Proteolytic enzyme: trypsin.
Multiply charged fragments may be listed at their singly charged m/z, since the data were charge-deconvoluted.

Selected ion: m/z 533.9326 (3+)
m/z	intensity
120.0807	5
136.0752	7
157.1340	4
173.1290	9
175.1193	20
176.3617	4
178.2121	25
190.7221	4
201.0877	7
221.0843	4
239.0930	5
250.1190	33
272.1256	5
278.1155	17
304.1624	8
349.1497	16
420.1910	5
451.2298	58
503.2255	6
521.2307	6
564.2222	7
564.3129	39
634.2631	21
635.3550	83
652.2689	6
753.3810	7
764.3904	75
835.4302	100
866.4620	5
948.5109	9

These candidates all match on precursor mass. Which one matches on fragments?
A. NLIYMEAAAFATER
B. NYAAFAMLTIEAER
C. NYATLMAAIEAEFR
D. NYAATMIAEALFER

D, which is NYAATMIAEALFER. The number of matched b and y ions is 2 for A, 5 for B, 6 for C and 13 for D.

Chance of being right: 99%
Labelled peaks:
ion	m/z
imm(F)	120.0807
imm(Y)	136.0752
y1	175.1193
int. AE	201.0877
a2	250.1190
int. AEA	272.1256
b2	278.1155
y2	304.1624
b3	349.1497
b4	420.1910
y3	451.2298
b5-H2O	503.2255
b5	521.2307
y4	564.3129
b6-H2O	634.2631
y5	635.3550
b6	652.2689
y6	764.3904
y7	835.4302
y8	948.5109